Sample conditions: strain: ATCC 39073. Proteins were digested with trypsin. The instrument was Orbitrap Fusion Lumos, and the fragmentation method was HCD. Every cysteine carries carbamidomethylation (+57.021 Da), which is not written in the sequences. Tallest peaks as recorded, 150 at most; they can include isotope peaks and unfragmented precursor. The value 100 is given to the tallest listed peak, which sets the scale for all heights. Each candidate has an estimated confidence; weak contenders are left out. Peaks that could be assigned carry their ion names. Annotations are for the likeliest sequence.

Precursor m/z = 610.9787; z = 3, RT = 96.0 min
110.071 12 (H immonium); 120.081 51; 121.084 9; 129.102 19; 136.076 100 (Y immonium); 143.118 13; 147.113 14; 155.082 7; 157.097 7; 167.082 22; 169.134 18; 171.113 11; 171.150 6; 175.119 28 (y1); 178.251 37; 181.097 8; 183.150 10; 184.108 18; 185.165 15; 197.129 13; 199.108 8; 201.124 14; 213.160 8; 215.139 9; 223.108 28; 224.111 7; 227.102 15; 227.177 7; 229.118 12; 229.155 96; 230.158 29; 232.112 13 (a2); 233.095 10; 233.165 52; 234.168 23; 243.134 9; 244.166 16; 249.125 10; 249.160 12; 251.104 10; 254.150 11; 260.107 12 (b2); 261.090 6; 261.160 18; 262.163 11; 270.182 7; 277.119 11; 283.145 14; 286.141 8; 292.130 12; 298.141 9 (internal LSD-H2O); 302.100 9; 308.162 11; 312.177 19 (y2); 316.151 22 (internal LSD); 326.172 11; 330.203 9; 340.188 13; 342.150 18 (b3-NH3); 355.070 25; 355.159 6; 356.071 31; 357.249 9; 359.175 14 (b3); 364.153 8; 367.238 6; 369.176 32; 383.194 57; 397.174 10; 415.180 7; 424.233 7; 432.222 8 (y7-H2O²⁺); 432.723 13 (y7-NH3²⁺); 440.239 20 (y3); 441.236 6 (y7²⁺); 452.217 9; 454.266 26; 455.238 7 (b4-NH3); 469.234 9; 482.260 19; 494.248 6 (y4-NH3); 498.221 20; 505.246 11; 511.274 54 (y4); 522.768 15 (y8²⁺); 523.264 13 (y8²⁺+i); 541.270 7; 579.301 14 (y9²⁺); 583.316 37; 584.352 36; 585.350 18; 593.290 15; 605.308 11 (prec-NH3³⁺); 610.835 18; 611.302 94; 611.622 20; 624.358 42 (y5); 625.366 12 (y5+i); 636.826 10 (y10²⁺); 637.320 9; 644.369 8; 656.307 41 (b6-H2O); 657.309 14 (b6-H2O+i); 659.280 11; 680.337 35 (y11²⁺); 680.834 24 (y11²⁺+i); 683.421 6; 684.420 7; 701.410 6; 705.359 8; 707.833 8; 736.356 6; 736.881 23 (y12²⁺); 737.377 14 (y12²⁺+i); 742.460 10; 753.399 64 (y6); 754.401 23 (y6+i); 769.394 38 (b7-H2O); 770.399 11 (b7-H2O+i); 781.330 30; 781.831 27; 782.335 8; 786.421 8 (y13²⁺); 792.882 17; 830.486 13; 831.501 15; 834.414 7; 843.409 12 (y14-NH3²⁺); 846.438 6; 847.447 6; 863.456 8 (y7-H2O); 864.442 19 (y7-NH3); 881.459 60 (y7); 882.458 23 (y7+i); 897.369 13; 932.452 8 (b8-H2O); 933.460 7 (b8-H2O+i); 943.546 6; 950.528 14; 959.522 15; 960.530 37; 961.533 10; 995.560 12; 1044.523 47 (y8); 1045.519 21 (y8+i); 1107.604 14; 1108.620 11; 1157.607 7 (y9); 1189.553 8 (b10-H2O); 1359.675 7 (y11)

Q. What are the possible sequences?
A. QMVLSDIYQELAQHR
P(correct): 0.99